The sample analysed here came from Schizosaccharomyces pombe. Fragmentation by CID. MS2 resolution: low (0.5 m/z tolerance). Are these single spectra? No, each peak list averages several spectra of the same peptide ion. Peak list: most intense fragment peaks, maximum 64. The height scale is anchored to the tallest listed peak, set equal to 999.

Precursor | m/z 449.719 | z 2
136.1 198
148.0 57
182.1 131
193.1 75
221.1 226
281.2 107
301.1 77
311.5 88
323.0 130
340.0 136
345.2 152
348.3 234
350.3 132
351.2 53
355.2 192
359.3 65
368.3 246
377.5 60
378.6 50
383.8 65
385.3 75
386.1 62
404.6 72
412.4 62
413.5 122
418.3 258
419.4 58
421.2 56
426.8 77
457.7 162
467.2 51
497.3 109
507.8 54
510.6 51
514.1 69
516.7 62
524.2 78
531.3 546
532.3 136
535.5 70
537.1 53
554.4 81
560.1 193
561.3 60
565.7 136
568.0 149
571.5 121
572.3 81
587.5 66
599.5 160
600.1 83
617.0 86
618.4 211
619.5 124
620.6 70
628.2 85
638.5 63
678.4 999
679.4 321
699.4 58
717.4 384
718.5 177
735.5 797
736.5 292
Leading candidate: YGFPTGEK
ID confidence: 0.90
Chemical formula: C42H59N9O13; Order taken from the database: P4-K8
Ions assigned: {"193.1": "a2", "221.1": "b2", "368.3": "b3 or y7^2+", "531.3": "y5", "532.3": "y5 isotope", "678.4": "y6", "679.4": "y6 isotope", "735.5": "y7", "736.5": "y7 isotope"}